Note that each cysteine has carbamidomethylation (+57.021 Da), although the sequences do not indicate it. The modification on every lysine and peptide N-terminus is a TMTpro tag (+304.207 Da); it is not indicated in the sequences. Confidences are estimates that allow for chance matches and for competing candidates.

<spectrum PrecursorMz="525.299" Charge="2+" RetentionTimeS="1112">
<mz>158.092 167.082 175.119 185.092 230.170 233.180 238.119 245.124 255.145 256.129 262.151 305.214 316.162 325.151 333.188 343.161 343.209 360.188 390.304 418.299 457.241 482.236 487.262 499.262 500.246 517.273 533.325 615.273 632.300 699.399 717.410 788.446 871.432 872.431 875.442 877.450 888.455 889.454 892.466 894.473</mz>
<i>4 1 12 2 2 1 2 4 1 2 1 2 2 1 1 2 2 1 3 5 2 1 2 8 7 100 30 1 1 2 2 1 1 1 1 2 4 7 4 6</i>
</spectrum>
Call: IDPSASR, probability 99%
Elemental formula: C38[13C]7H77N11[15N]2O15; Theoretical neutral mass: 1048.5838 Da; Share of listed intensity explained: 82%; Protein: mitogen-activated protein kinase kinase (Map2k4, A0ABK0L269); Protein positions: 311-317; Organism: Rattus norvegicus; Precursor neutral mass: 1048.583 Da
What each peak is:
- 517.273: y5
- 533.325: b2
- 175.119: y1
- 499.262: y5-H2O
- 500.246: y5-NH3
- 418.299: b1
- 245.124: y2-NH3
- 158.092: y1-NH3
- 390.304: a1
- 238.119: internal PSA-H2O
- 305.214: whole tag
- 256.129: internal PSA
- 316.162: y3-NH3
- 699.399: b4-H2O
- 343.161: internal PSAS
- 717.410: b4
- 185.092: internal PS
- 262.151: y2
- 615.273: y6-NH3
- 788.446: b5
- 167.082: internal PS-H2O
- 632.300: y6
- 333.188: y3

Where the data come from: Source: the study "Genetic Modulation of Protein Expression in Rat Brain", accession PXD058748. The specimen is from Rattus norvegicus. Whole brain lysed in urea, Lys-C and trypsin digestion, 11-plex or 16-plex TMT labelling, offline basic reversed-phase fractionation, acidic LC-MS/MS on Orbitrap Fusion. Conditions of this sample: material: whole brain. enzyme=trypsin. Mass spectrometer Orbitrap Fusion, fragmentation HCD.